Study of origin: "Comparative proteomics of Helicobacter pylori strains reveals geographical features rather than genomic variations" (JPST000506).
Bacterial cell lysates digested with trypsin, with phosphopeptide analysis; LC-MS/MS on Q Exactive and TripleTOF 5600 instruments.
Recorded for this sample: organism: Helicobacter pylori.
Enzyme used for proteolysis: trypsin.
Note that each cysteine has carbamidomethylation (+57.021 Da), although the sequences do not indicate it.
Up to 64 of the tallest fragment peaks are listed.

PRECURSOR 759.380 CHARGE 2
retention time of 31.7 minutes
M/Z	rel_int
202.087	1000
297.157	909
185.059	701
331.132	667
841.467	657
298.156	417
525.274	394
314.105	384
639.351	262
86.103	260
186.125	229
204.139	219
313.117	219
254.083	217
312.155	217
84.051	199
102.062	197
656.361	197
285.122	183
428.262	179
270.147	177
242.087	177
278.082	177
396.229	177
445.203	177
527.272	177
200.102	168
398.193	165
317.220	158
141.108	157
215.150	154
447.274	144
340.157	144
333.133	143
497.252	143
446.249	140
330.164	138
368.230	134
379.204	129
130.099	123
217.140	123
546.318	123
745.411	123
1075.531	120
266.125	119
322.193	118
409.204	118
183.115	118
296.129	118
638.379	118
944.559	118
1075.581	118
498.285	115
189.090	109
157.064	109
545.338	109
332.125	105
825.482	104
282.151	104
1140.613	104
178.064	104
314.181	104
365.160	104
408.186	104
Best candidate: NSEIMTPAQVELGK selected as M+1, moderate, 70% or N(deam)SEIMTPAQVELGK, very weak, 15%
Peak labels, assuming the first: b2-NH3 = 185.059; y2-H2O = 186.125; b2 = 202.087; y2 = 204.139; int. TPA = 270.147; int. PAQ = 297.157; int. PAQ isotope = 298.156; b3-H2O = 313.117; b3-NH3 = 314.105; y3 = 317.220; b3 = 331.132; int. PAQV = 396.229; y4-H2O = 428.262; y4 = 446.249; int. PAQVE = 525.274; y5 = 545.338; y6-NH3 = 656.361; y8 = 841.467